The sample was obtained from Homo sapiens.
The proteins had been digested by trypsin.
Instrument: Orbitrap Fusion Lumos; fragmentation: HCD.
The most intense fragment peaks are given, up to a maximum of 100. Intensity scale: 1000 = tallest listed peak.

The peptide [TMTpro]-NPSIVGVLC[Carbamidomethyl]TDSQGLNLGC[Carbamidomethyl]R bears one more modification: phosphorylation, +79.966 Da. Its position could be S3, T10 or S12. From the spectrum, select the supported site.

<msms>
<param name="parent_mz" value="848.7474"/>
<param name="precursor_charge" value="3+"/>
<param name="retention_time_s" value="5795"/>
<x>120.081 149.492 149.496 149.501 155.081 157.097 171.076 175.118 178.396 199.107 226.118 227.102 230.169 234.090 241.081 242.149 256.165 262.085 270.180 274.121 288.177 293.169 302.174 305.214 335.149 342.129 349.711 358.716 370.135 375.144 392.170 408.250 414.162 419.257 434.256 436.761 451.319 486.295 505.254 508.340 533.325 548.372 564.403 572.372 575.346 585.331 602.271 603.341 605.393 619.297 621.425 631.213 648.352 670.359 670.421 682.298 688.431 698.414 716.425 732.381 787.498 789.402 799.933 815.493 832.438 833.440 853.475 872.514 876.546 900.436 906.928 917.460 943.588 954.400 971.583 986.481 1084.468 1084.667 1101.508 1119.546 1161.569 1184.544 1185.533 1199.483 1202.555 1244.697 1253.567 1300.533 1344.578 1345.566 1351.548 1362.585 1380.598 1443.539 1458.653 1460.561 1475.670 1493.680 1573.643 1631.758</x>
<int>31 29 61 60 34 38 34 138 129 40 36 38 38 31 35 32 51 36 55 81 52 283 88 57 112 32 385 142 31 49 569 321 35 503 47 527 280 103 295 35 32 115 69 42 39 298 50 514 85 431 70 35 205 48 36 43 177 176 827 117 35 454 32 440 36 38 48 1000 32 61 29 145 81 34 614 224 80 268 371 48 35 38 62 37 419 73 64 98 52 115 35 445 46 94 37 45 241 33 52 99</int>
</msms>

The modification lies on S12, hence [TMTpro]-NPSIVGVLC[Carbamidomethyl]TDS[Phospho]QGLNLGC[Carbamidomethyl]R. There is a fit between y9 at 1084.468 and y10 at 1199.483 and S12, and none between y9 at 1084.468 and y10 at 1199.483 and T10. For b4 at 716.425, b6 at 872.514 and b7 at 971.583, S12 gives a match and placement on S3 gives none.

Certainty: very strong
Assigned peaks:
mz,ion
175.118,y1
335.149,y2
392.170,y3
505.254,y4
619.297,y5
732.381,y6
789.402,y7
917.460,y8
1084.468,y9
1199.483,y10
1300.533,y11
1460.561,y12
1573.643,y13
419.257,b1
603.341,b3
716.425,b4
815.493,b5
872.514,b6
971.583,b7
1084.667,b8
1244.697,b9
375.144,y3-NH3
602.271,y5-NH3
900.436,y8-NH3
986.481,y9-H3PO4
1101.508,y10-H3PO4
1202.555,y11-H3PO4
1362.585,y12-H3PO4
1443.539,y12-NH3
1475.670,y13-H3PO4
1631.758,y15-H3PO4
585.331,b3-H2O
698.414,b4-H2O
575.346,a3
688.431,a4
787.498,a5
943.588,a7
157.097,internal VG
234.090,internal C[Carbamidomethyl]T-CO
256.165,internal VGV
262.085,internal C[Carbamidomethyl]T
270.180,internal IVG
274.121,internal LC[Carbamidomethyl]
305.214,cleaved tag